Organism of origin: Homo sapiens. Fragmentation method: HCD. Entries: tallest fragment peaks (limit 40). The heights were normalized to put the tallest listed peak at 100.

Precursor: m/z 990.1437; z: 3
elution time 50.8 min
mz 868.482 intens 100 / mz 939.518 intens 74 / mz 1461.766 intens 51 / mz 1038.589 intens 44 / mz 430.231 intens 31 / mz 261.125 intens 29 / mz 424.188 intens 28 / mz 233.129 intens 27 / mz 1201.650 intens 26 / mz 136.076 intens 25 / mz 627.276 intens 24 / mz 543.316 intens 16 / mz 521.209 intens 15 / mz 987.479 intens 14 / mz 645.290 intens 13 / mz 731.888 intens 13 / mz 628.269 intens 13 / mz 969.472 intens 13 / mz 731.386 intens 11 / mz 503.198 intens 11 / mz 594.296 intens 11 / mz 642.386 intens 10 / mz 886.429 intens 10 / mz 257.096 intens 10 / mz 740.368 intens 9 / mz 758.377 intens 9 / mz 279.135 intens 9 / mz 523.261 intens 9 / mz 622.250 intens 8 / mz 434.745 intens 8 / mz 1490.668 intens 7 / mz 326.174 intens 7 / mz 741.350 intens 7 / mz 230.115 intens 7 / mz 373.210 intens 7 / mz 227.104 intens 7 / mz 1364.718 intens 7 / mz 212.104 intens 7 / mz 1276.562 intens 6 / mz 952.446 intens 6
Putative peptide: [Carbamyl]-TTSHNSLTTPC[Carbamidomethyl]YTPYYVAPEVLGPEK
Probability correct: 90%
Competing matches: none in contention
Mods: carbamylation on the N-terminus and carbamidomethylation on C11
Molecular formula: C132H198N32O44S
Calculated mass: 2967.3960 Da
Mass error: +4.5 ppm
Backbone bonds with an ion: 10 of 25
Protein's organism: Homo sapiens
Order taken from the database: T1-T13, P19-E20, P24-K26
Annotated peaks: 373.210: y3, 430.231: y4, 543.316: y5, 642.386: y6, 868.482: y8, 434.745: y8^2, 939.518: y9, 1038.589: y10, 1201.650: y11, 1364.718: y12, 1461.766: y13, 731.386: y13^2, 227.104: internal PE, 233.129: internal PY-28, 261.125: internal PY, 326.174: internal PEV, 424.188: internal PYY, 523.261: internal PYYV, 594.296: internal PYYVA, 136.076: Y immonium, 731.888: y13^2 13C